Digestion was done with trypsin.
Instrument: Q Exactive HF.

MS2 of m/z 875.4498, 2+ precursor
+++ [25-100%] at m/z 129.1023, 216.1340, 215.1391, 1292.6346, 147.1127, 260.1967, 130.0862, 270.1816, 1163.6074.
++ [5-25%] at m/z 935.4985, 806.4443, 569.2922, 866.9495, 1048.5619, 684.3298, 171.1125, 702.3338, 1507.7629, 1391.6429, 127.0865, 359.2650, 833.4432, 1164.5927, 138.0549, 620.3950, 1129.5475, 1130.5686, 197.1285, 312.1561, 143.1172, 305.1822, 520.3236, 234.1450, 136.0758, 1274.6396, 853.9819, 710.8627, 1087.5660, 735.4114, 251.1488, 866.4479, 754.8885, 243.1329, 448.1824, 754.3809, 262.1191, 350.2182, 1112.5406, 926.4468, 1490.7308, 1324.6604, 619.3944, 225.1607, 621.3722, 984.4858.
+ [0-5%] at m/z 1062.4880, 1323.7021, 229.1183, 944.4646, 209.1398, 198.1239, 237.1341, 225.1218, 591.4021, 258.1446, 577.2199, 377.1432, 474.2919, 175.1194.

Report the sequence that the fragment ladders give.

The 2+ precursor at m/z 875.4498 corresponds to a neutral mass of 1748.885 Da.

We read the y series from the C-terminus, starting from water plus a proton (19.018):
y1 147.1127: +128.0949 = K
y2 260.1967: +113.0840 = L/I
y3 359.2650: +99.0683 = V
y4 474.2919: +115.0269 = D
y5 621.3722: +147.0803 = F
y6 735.4114: +114.0392 = N
y7 806.4443: +71.0329 = A
y8 935.4985: +129.0542 = E
y10 1163.6074: +228.1089 = a gap that could be D + L/I, or E + V, or M + P
y11 1292.6346: +129.0272 = E
y13 1507.7629: +215.1283 = a gap that could be K + S
Gap from the last y ion to MH+: 242.13 = a gap that could be E + L/I, or K + N

b series read N-terminus first; origin at a proton (1.007):
b2 243.1329: +242.1256 = a gap that could be E + L/I, or K + N
b? 702.3338: +459.2009 = residues not identified by this step
b? 944.4646: +242.1308 = a gap that could be E + L/I, or K + N
b? 1129.5475: +185.0829 = a gap that could be A + N, or G + Q
b? 1391.6429: +262.0954 = a gap that could be D + F, or M + M
Subtracting water and the last b ion from MH+: 340.24 = residues not identified by this step

Between the cleavages of b 702.3338 and y 1163.6074, by the precursor mass: 115.04 = D
Between the cleavages of b 702.3338 and y 935.4985, by the precursor mass: 113.07 = L/I

That gives <gap 242.1256><gap 215.1283>EDLEANFDVLK; these steps do not settle the rest. L stands for leucine or isoleucine, which have the same mass.

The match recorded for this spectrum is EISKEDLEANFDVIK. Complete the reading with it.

Gap 242.1256 -> EI (242.127)
Gap 215.1283 -> SK (215.127)
Calculated mass 1748.883 Da; observed 1748.885 Da.

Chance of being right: 0.99
Fragment matches: 129.10 y1-H2O | 130.09 y1-NH3 | 147.11 y1 | 198.12 int(SK-H2O) | 215.14 a2 | 216.13 int(SK) | 225.12 b2-H2O | 229.12 int(DL) | 243.13 b2 | 258.14 int(KE) | 260.20 y2 | 262.12 int(NF) | 312.16 b3-H2O | 359.27 y3 | 377.14 int(NFD) | 448.18 int(ANFD) | 474.29 y4 | 569.29 b5-H2O | 621.37 y5 | 684.33 b6-H2O | 702.33 b6 | 710.86 y12 2+ | 735.41 y6 | 754.38 y13 2+ | 754.89 y13 2+ iso1 | 806.44 y7 | 866.45 p-H2O 2+ | 866.95 p-NH3 2+ | 926.45 b8-H2O | 935.50 y8 | 944.46 b8 | 1048.56 y9 | 1129.55 b10 | 1163.61 y10 | 1274.64 y11-H2O | 1292.63 y11 | 1391.64 b12 | 1490.73 y13-NH3 | 1507.76 y13